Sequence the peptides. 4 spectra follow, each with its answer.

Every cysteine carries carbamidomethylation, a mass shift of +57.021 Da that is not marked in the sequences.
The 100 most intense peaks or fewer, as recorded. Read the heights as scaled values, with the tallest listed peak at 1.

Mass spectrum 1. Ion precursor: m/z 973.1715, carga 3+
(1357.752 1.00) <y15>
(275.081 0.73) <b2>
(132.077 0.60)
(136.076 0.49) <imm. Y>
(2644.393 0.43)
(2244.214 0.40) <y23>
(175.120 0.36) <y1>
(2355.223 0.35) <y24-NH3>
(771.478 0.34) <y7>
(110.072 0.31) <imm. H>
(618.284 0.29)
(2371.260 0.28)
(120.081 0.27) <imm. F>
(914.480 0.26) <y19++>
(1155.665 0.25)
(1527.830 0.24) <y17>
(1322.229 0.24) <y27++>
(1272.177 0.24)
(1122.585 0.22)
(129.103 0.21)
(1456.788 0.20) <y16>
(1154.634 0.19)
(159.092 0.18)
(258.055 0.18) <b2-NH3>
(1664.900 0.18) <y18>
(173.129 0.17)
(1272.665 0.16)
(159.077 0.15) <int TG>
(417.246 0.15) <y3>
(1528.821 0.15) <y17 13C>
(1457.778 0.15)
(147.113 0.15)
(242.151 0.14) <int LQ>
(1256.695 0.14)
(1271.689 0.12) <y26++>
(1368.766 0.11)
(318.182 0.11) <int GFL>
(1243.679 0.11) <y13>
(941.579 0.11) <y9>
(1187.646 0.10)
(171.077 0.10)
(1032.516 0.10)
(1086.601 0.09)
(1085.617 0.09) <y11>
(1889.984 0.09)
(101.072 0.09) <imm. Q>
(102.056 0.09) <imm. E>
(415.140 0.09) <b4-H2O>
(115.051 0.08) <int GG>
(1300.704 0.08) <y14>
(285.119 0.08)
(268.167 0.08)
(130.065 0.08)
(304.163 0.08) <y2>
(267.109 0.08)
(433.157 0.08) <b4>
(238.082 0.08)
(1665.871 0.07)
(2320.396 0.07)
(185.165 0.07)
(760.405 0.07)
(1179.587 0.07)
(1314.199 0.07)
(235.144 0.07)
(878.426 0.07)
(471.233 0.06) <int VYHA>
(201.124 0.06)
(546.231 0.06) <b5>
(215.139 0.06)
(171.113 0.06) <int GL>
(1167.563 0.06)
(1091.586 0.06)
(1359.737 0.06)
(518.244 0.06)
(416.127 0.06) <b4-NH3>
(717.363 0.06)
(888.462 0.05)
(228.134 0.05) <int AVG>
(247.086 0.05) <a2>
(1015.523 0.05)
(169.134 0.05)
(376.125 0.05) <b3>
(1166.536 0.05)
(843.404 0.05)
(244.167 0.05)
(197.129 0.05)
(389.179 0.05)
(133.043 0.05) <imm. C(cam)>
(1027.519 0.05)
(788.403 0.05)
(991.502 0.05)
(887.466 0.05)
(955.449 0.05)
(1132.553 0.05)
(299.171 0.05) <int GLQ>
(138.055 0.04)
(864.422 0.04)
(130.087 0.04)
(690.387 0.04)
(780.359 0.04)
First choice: NCTGLQGFLVYHAVGGGTGSGLGALLLER
How sure: 99%
Also possible: none close
Molecular formula: C128H205N37O39S; Share of listed intensity explained: 54%; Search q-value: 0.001; Protein: Tubulin alpha chain (TB927.1.2340, Q4GYY5); Protein positions: 128-156; Organism: Trypanosoma brucei

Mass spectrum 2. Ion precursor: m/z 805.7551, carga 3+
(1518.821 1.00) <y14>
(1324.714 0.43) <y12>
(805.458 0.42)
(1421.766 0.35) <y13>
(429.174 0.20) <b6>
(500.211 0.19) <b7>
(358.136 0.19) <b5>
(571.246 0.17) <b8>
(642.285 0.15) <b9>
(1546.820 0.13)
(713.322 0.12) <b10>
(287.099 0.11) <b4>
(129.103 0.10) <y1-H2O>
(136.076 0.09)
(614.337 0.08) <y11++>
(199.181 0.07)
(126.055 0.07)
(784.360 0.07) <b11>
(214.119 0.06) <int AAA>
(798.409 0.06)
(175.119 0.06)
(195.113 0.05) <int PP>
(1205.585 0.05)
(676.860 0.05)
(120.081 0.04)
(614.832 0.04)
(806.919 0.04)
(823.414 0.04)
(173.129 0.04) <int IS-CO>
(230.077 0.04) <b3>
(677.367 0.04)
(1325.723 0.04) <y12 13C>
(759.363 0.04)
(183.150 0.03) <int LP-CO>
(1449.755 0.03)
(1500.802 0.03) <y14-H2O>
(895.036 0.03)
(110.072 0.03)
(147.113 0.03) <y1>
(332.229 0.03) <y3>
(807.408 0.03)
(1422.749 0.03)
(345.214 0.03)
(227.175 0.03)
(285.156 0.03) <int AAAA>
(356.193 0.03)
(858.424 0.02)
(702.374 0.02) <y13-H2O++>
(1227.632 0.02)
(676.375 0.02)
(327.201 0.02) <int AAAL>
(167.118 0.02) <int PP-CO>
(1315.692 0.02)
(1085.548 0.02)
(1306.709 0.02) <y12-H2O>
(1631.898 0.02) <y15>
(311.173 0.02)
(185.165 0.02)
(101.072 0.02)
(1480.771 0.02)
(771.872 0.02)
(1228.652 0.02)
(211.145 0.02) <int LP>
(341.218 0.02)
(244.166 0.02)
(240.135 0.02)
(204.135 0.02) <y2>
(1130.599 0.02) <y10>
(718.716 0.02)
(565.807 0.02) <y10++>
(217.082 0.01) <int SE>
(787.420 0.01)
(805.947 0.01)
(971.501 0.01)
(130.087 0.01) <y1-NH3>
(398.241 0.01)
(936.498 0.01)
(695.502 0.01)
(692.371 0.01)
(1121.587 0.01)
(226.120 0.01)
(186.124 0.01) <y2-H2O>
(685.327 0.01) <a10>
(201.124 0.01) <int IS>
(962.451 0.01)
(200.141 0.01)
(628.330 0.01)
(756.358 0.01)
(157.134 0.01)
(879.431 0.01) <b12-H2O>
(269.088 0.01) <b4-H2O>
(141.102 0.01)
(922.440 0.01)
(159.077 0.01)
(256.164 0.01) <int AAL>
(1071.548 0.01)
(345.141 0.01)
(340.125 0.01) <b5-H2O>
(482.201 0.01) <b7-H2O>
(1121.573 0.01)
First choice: [+27.9949]-SGGGAAAAAAALPPPPPISEEKDKGK
How sure: 90%
Also possible: none close
Molecular formula: C105H171N29O36; Share of listed intensity explained: 66%; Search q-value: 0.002; Protein: Kinesin-like protein (Tb10.61.1750, Q388B7); Protein positions: 366-391; Organism: Trypanosoma brucei

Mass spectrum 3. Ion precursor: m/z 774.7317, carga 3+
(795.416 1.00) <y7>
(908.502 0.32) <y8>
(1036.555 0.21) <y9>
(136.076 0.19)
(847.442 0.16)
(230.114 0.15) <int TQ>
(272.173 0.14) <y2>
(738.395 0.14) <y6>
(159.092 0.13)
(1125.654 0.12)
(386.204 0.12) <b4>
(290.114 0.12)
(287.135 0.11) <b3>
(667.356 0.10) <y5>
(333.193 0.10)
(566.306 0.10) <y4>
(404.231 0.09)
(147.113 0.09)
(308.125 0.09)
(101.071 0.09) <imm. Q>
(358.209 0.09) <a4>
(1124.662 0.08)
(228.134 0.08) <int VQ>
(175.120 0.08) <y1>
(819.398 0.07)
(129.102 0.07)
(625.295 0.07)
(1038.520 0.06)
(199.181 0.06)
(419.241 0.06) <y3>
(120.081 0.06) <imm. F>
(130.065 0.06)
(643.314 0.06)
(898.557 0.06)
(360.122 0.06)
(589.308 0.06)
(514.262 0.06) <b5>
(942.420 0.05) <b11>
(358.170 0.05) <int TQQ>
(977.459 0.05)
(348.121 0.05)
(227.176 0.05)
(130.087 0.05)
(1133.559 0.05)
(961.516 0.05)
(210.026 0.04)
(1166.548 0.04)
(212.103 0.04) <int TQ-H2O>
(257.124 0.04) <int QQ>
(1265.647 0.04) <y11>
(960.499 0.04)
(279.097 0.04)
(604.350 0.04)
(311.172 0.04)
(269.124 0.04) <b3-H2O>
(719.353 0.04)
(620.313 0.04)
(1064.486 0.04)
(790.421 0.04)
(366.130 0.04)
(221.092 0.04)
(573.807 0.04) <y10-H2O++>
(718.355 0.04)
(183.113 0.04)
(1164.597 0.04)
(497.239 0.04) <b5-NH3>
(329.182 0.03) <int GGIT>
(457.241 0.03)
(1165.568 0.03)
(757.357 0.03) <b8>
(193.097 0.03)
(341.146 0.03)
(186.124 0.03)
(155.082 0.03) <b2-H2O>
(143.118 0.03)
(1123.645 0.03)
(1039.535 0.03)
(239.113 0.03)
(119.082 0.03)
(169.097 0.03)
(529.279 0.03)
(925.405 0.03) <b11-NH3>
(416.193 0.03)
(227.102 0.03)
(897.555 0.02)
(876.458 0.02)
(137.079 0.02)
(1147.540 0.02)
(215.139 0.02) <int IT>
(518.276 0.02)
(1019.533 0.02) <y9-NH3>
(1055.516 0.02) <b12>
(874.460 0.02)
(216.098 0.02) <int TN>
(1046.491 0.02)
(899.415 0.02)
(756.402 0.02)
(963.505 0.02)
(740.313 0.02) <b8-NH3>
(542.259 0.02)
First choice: ATNVQGGEAGGITQQIGATFFPR selected as M+2
How sure: 99%
Also possible: none close
Molecular formula: C101H158N30O33; Share of listed intensity explained: 51%; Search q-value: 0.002; Protein: Eukaryotic translation initiation factor 5B (28H13.240, Q586X2); Protein positions: 267-289; Organism: Trypanosoma brucei

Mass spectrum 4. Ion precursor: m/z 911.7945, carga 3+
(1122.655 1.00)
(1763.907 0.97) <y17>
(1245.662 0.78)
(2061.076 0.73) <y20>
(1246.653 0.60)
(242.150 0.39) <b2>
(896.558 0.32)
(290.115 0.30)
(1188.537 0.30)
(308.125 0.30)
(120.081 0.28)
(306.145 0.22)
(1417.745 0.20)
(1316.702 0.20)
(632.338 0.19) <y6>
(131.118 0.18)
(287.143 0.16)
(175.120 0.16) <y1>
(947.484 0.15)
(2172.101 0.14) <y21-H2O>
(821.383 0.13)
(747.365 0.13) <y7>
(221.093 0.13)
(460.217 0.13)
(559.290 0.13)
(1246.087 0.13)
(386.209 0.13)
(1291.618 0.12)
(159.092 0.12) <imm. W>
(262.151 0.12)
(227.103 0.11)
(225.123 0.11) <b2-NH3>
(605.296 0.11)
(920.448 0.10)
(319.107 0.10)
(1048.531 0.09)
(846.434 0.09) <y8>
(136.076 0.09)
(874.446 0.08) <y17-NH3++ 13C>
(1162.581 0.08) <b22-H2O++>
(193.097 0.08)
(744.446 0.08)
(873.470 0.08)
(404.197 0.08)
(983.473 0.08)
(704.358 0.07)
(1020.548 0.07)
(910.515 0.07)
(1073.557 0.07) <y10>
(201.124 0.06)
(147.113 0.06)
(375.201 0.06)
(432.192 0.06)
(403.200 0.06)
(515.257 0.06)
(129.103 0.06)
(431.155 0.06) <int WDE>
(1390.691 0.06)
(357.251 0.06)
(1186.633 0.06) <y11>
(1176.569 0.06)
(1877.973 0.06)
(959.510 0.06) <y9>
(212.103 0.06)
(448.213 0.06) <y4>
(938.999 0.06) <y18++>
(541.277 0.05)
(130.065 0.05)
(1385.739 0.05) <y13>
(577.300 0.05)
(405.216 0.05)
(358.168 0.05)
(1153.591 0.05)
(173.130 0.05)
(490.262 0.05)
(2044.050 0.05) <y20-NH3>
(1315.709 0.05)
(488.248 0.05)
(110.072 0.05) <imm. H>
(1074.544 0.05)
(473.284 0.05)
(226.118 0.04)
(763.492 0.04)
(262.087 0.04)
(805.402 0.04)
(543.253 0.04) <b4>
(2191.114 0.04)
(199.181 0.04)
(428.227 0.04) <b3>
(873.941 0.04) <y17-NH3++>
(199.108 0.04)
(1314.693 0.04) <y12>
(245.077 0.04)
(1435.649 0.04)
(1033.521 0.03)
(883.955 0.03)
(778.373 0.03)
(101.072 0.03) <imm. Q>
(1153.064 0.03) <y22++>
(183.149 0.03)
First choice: LQWDEPSLPGSHAQLNLVDLAGSER selected as M+1
How sure: 99%
Also possible: none close
Molecular formula: C119H186N34O40; Share of listed intensity explained: 30%; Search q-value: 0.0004; Protein: Kinesin, putative (Tb05.3C6.520, Q582C4); Protein positions: 220-244; Organism: Trypanosoma brucei

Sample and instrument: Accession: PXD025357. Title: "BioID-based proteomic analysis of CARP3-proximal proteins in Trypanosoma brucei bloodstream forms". Biological source: Trypanosoma brucei. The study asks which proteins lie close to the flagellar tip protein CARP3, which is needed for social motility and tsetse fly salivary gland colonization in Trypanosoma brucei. The enzyme used for digestion was trypsin. The instrument used was Q Exactive. Fragment m/z values are singly charged equivalents where a charge could be assigned, and as recorded otherwise.